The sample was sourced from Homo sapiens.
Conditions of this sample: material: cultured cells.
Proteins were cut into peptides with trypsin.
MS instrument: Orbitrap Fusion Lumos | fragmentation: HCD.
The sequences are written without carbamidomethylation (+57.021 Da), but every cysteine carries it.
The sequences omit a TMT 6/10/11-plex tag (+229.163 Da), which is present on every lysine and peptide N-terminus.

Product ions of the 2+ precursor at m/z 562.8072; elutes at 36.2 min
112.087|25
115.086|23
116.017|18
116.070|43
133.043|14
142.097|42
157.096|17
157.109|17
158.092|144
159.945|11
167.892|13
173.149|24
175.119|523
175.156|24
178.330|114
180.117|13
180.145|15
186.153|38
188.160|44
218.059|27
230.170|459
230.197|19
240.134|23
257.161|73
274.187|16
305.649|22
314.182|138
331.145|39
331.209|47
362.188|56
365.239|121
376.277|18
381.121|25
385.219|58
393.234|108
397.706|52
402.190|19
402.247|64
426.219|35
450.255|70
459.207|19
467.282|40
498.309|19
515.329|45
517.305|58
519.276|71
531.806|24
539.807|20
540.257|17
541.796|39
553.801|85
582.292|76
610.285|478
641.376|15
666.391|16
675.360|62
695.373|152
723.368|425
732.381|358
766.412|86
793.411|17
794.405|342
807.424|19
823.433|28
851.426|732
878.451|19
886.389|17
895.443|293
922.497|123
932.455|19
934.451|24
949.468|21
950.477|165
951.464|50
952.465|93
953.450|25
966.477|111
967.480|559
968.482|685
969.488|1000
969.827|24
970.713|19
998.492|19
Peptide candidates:
1. YGCLAGVR (firm)
PTMs: only the fixed ones
Formula: C46[13C]4H82N13[15N]O13S
Theoretical neutral mass: 1123.6011 Da
Share of listed intensity explained: 53%
Protein match: Protein RCC2 (RCC2, Q9P258)
Taxon: Homo sapiens
Observed mass: 1123.600 Da
Peak identities: 175.119: y1; 274.187: y2; 331.209: y3; 402.247: y4; 515.329: y5; 675.360: y6; 732.381: y7; 393.234: b1; 450.255: b2; 610.285: b3; 723.368: b4; 794.405: b5; 851.426: b6; 157.109: y1-H2O; 158.092: y1-NH3; 257.161: y2-NH3; 314.182: y3-NH3; 385.219: y4-NH3; 365.239: a1; 582.292: a3; 695.373: a4; 766.412: a5; 823.433: a6; 553.801: parent-H2O++; 157.096: int GV; 218.059: int GC; 331.145: int GCL; 112.087: immonium R-NH3; 133.043: immonium C(cam); 230.170: intact tag